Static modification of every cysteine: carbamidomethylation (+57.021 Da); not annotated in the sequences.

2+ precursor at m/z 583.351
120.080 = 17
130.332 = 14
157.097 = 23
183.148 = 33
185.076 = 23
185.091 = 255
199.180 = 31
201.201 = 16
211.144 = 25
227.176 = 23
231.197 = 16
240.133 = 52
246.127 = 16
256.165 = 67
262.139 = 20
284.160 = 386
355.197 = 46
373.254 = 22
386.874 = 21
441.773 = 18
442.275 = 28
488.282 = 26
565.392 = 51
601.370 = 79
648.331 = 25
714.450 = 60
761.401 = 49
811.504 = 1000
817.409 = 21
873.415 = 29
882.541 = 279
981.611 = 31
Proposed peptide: (ac)-LAGAGRRGLPR, 60%
Measured neutral mass: 1164.687 Da
Assigned peaks: y4 (442.275), y7 (811.504), y8 (882.541), y8(2+) (441.773), b3 (284.160), b4 (355.197), a3 (256.165), internal-LP-CO (183.148), internal-LP (211.144)

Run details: The sample comes from Mus musculus. Peptides were generated by digestion with trypsin. Tandem mass spectra were obtained on Orbitrap Fusion Lumos. Where isotope peaks gave a fragment's charge, it was converted to its singly charged m/z.